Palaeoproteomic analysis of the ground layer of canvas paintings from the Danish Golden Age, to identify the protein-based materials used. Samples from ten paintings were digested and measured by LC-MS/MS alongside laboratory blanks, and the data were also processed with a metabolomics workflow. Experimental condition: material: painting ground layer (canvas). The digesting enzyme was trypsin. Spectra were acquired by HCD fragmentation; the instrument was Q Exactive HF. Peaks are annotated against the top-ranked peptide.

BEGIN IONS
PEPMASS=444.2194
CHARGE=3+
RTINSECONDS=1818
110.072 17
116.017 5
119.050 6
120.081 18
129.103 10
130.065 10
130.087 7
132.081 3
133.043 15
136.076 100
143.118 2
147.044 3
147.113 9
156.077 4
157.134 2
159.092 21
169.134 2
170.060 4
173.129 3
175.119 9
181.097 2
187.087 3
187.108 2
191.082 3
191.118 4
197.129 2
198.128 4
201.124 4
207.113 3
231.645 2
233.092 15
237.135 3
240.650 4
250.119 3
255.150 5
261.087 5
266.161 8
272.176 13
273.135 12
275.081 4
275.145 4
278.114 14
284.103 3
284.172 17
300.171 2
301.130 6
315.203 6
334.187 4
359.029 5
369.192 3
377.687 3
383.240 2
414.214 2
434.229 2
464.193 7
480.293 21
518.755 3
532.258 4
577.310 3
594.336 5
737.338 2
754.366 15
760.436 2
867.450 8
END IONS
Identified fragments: y1 147.113 | y2 284.172 | y3 383.240 | y4 480.293 | y4(2+) 240.650 | y5 594.336 | y6 754.366 | y6(2+) 377.687 | y7 867.450 | y7(2+) 434.229 | b2 278.114 | b3 464.193 | y1-H2O 129.103 | y1-NH3 130.087 | y2-H2O 266.161 | y5-NH3 577.310 | y6-NH3 737.338 | y8-NH3(2+) 518.755 | b2-NH3 261.087 | a2 250.119 | internal PV-CO 169.134 | internal PV 197.129 | internal VH 237.135 | internal WI-CO 272.176 | internal NW-CO 273.135 | internal C(+57.02)N 275.081 | internal WI 300.171 | internal NW 301.130 | internal PVH 334.187 | internal NWI 414.214 | Imm-H 110.072 | Imm-C(cam) 133.043 | Imm-Y 136.076 | Imm-W 159.092
Possible peptides:
- YNWIC(+57.02)NPVHK | secure, 99%
Modifications: carbamidomethylation on C5
Monoisotopic mass: 1329.6288 Da
Mass error: +5.7 ppm